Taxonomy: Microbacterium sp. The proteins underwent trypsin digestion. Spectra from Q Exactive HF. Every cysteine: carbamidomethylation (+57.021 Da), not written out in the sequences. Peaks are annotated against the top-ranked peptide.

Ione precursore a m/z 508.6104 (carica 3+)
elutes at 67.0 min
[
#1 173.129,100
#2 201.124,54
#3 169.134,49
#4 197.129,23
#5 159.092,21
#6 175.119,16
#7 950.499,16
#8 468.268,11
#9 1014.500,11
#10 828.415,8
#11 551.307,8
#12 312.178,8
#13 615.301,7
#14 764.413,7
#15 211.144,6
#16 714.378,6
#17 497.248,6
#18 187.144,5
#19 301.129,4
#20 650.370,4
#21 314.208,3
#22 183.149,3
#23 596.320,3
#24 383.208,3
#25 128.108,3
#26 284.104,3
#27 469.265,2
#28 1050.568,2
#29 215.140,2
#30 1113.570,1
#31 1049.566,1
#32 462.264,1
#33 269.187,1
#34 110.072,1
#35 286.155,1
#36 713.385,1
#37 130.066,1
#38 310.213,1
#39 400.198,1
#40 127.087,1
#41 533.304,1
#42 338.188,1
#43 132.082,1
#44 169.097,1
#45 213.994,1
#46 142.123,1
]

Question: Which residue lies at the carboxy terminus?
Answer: Arginine [R].

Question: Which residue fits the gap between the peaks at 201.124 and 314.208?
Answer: The match is leucine or isoleucine (L/I): gap 113.084, residue mass 113.084.

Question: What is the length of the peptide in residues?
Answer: The peptide is 13 residues long.

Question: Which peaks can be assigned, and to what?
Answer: 110.07 (imm. H), 159.09 (imm. W), 169.13 (internal PV-CO), 173.13 (a2), 175.12 (y1), 183.15 (internal LP-CO), 197.13 (internal PV), 201.12 (b2), 211.14 (internal LP), 286.16 (internal VW), 301.13 (internal WN), 310.21 (internal LPV), 312.18 (y2), 314.21 (b3), 383.21 (internal PVW), 400.20 (internal VWN), 468.27 (y4), 497.25 (internal PVWN), 551.31 (y5-CH4SO), 596.32 (internal PVWNV), 615.30 (y5), 650.37 (y6-CH4SO), 714.38 (y6), 764.41 (y7-CH4SO), 828.42 (y7), 950.50 (y8-CH4SO), 1014.50 (y8), 1049.57 (y9-CH4SO), 1050.57 (y9-CH4SO isotope), 1113.57 (b10)

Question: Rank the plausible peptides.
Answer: SLLPVWNVM(ox)GVHR, probability 99%

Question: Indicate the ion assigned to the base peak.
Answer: m/z 173.129 represents a2, namely the first 2 residues (SL), charge 1+, minus CO.

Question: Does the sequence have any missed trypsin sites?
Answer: None present.